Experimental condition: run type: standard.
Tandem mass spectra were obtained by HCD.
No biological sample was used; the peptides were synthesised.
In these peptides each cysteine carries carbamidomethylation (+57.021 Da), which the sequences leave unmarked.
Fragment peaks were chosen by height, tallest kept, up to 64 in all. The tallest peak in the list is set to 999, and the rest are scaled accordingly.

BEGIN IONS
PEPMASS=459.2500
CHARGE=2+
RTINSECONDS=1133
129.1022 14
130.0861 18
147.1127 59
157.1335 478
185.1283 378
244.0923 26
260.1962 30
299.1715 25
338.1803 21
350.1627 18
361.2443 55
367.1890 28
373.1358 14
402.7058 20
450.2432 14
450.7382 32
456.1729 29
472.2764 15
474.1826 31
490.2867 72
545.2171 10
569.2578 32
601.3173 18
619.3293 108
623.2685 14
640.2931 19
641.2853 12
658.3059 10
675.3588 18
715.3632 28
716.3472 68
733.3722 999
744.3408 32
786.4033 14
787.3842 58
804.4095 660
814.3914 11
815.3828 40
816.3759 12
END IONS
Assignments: 147.1127 [y1] | 260.1962 [y2] | 361.2443 [y3] | 490.2867 [y4] | 619.3293 [y5] | 733.3722 [y6] | 367.1890 [y6^2] | 804.4095 [y7] | 402.7058 [y7^2] | 185.1283 [b2] | 299.1715 [b3] | 658.3059 [b6] | 129.1022 [y1-H2O] | 130.0861 [y1-NH3] | 472.2764 [y4-H2O] | 601.3173 [y5-H2O] | 715.3632 [y6-H2O] | 716.3472 [y6-NH3] | 786.4033 [y7-H2O] | 787.3842 [y7-NH3] | 640.2931 [b6-H2O] | 157.1335 [a2] | 450.2432 [parent-H2O^2] | 450.7382 [parent-NH3^2] | 244.0923 [NE internal] | 373.1358 [NEE internal] | 474.1826 [NEET internal]
Match: LANEETIK
Chance of being right: 99%
Could also be: -
Modifications: none | Monoisotopic mass: 916.4866 Da | Error: -1.2 ppm | Explained intensity: 93% | Bond coverage: 7 of 7 | Order taken from the database: none